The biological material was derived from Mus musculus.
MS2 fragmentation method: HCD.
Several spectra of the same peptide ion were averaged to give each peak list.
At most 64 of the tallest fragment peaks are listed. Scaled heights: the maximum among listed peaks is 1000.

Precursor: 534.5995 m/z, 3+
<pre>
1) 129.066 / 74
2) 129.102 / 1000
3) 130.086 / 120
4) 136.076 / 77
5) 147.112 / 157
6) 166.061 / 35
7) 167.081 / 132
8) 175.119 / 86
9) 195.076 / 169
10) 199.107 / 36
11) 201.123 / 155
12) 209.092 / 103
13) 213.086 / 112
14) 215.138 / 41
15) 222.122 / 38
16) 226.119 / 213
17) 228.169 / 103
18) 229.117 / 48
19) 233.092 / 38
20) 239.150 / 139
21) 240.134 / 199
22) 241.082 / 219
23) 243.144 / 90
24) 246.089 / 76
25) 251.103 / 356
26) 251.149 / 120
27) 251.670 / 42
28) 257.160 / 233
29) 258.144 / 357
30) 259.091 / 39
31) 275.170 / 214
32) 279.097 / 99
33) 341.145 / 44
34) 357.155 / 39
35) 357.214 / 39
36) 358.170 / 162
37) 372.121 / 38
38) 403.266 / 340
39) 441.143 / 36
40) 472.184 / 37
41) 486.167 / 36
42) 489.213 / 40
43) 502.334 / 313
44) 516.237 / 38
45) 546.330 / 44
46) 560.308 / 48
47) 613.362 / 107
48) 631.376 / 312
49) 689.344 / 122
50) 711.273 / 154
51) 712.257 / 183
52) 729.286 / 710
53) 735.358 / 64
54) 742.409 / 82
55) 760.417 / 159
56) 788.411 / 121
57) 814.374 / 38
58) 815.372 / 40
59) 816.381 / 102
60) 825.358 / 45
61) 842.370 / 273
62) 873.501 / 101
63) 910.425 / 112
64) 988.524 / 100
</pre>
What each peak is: 147.11 is y1 +K, 275.17 is y2 +Q, 403.27 is y3 +K, 502.33 is y4 +V, 251.67 is y4^2, 631.38 is y5 +E, 760.42 is y6 +E, 873.50 is y7 +L, 988.52 is y8 +D, 241.08 is b2 +Q[-17.0265]E, 372.12 is b3 +M, 486.17 is b4 +N, 729.29 is b6 +KD, 842.37 is b7 +L, 129.10 is y1-H2O, 130.09 is y1-NH3, 257.16 is y2-H2O, 258.14 is y2-NH3, 613.36 is y5-H2O, 742.41 is y6-H2O, 711.27 is b6-H2O, 712.26 is b6-NH3, 213.09 is a2, 814.37 is a7, 201.12 is internal DL-CO, 228.17 is internal VK, 229.12 is internal DL, 243.14 is internal NK, 246.09 is internal MN, 259.09 is internal EE, 357.21 is internal KDL, 358.17 is internal NKD, 489.21 is internal MNKD, 815.37 is a7 iso1
Best hit: Q[-17.0265]EMNKDLEEVKQK
Certainty: 99%
Other contenders: none found
Explained intensity: 69%
Cleavages seen: 11 of 12
Protein: Apolipoprotein A-I (Apoa1, Q00623)
Species: Mus musculus
Stretches of unproven order: Q1-E2